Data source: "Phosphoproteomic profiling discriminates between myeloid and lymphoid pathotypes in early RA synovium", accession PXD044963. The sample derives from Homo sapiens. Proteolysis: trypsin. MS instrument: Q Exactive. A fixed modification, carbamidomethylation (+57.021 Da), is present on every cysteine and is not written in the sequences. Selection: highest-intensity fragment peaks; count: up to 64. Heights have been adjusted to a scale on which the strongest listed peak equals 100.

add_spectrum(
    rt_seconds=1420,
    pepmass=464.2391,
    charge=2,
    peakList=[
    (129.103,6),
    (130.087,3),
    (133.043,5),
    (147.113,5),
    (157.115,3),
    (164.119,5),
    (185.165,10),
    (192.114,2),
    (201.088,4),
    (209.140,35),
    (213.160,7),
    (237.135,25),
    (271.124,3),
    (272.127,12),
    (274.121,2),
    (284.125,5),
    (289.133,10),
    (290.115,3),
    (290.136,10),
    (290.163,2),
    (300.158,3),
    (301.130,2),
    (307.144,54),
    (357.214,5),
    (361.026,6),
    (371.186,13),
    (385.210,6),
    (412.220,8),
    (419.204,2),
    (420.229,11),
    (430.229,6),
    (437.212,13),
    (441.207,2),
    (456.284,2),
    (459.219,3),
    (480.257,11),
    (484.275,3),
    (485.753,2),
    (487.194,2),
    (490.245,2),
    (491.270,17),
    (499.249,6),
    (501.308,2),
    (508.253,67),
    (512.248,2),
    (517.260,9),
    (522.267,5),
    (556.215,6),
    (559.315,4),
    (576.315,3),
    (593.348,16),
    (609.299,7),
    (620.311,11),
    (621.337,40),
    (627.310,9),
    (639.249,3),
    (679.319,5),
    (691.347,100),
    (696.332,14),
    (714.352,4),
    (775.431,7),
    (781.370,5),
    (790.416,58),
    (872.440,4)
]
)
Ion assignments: y1 +K 147.113, y2 +C 307.144, y3 +I 420.229, y4 +A 491.270, y5 +E 620.311, y6 +A 691.347, y7 +V 790.416, b2 +HV 237.135, b4 +AE 437.212, b5 +A 508.253, b6 +I 621.337, b7 +C 781.370, y1-18 129.103, y1-17 130.087, y2-18 289.133, y2-17 290.115, b3-18 290.163, b4-18 419.204, b5-18 490.245, a2 209.140, a5 480.257, AE internal 201.088, AEA internal 272.127, IC internal 274.121, VAE internal 300.158, AEAI internal 385.210, imm C(cam) 133.043
Shortlist:
1. HVAEAICK [99%]
Modified residues: only the fixed ones
Chemical formula: C39H66N12O12S
Share of listed intensity explained: 72%
Backbone bonds with an ion: 7 of 7
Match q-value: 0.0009
Protein match: Apolipoprotein B-100 (APOB, P04114)
Location: 255-262
Protein's organism: Homo sapiens
Neutral mass: 926.464 Da
Residues the ladder does not order: none